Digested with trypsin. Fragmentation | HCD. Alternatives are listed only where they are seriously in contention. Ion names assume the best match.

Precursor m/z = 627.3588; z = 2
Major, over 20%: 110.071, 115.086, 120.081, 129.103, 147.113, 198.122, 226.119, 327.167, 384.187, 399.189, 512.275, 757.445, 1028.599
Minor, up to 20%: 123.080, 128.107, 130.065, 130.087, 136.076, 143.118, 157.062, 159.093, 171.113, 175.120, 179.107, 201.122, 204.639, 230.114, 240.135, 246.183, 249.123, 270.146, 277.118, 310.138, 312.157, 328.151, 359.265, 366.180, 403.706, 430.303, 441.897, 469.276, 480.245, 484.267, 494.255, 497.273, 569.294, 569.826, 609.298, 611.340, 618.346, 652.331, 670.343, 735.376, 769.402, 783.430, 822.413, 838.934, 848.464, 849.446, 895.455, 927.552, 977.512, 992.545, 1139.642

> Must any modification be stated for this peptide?
None.

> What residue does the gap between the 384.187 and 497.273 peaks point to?
A gap of 113.086 fits leucine or isoleucine (L/I), residue mass 113.084.

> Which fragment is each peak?
147.11 = y1+ +K, 246.18 = y2+ +V, 359.27 = y3+ +L, 430.30 = y4+ +A, 757.45 = y7+ +PTE, 927.55 = y9+ +GI, 1028.60 = y10+ +T, 226.12 = b2+ +PQ, 327.17 = b3+ +T, 384.19 = b4+ +G, 497.27 = b5+ +I, 895.46 = b9+, 129.10 = y1-H2O+, 130.09 = y1-NH3+, 1139.64 = y11-NH3+, 569.83 = y11-H2O++, 310.14 = b3-NH3+, 366.18 = b4-H2O+, 480.25 = b5-NH3+, 198.12 = a2+, 469.28 = a5+, 143.12 = int GI-CO, 171.11 = int GI, 230.11 = int QT, 328.15 = int PTE, 399.19 = int PTEA, 512.28 = int PTEAL, 611.34 = int PTEALV

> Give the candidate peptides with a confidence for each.
  PQTGIPTEALVK (confident, 99%)

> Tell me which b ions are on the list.
b2, b3, b4, b5 and b9.

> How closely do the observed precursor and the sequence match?
The error is +0.3 ppm, given a calculated m/z of 627.3586.

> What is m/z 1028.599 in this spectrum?
m/z 1028.599, ion y10+, the last 10 residues (TGIPTEALVK), charge 1+.